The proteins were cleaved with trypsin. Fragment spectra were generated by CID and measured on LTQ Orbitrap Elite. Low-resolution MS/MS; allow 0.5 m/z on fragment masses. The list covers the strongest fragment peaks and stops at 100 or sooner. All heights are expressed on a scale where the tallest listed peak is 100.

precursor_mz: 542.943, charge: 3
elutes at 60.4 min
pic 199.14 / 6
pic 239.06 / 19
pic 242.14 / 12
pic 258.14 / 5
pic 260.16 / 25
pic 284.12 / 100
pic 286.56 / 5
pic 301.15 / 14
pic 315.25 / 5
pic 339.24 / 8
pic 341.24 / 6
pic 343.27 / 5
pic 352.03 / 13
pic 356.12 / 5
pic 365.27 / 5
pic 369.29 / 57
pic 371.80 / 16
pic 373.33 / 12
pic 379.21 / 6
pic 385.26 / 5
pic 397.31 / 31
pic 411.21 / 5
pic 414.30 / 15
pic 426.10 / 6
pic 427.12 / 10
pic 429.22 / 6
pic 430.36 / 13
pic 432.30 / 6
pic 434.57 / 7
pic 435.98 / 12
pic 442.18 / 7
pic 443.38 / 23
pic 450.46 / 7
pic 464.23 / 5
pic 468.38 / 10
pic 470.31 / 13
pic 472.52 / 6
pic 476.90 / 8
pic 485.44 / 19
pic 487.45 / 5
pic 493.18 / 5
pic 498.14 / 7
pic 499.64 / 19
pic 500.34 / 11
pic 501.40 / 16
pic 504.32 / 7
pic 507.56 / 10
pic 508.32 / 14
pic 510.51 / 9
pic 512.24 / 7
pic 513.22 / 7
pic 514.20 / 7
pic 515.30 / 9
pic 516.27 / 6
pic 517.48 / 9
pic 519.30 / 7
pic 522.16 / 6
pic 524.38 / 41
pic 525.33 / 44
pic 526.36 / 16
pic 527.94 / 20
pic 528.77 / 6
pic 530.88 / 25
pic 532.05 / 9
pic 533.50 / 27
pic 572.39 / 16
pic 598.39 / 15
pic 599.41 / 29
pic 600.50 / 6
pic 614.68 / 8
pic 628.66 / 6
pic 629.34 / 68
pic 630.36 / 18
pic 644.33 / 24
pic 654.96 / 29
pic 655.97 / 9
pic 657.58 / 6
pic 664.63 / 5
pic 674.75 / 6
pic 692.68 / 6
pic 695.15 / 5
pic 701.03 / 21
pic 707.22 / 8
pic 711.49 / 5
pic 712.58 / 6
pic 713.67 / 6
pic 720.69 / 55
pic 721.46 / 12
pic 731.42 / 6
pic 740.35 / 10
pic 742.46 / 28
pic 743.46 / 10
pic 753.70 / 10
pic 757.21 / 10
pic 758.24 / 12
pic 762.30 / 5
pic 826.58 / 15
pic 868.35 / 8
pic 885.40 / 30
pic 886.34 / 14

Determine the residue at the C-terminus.
Lysine (K)

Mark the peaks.
y3 at 301.15, y4 at 414.30, y5 at 501.40, y6 at 572.39, y7 at 629.34, y8 at 742.46, y8^2+ at 371.80, y9^2+ at 435.98, y14^2+ at 720.69, b4 at 432.30, b6 at 644.33, b8 at 885.40, b8^2+ at 443.38, y4-NH3 at 397.31, b7-NH3 at 740.35, y12^2+ or b12-H2O^2+ at 598.39, y7 13C at 630.36, y8 13C at 743.46, b8 13C at 886.34

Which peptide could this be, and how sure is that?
{"ADMNDPLQIGASIPGK": "99%"}